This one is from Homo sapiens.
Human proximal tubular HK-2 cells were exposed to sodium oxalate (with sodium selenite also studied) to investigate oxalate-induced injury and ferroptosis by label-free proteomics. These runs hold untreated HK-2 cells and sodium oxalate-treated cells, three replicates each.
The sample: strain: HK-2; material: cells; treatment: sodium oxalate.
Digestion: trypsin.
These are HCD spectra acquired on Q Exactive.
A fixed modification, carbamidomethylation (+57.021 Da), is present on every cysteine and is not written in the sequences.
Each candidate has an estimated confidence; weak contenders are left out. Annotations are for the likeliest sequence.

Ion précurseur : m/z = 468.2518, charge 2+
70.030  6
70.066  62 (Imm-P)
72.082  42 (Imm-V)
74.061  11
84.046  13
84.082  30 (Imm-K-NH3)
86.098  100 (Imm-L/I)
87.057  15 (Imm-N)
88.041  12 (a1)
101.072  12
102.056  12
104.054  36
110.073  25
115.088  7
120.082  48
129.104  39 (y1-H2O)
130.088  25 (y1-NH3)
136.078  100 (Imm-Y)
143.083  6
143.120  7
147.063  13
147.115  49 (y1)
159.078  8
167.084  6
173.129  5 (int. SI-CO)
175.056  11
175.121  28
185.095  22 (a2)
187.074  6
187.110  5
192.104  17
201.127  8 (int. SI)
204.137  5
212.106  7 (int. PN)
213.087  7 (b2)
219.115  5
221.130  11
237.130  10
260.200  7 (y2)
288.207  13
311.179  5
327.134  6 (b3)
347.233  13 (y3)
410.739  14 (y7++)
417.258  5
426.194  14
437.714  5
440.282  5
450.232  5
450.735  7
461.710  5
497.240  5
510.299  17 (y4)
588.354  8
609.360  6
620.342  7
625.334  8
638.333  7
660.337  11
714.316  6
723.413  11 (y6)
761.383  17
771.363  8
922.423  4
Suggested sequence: DPNVYSIK (0.99)
PTMs: none
Formula: C42H66N10O14
Theoretical neutral mass: 934.4760 Da
Cleavages seen: 7 of 7
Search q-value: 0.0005
From protein: Integrin alpha-V (ITGAV, P06756)
Position in protein: 226-233
Peptide ends: one end was not made by the enzyme
Order taken from the database: none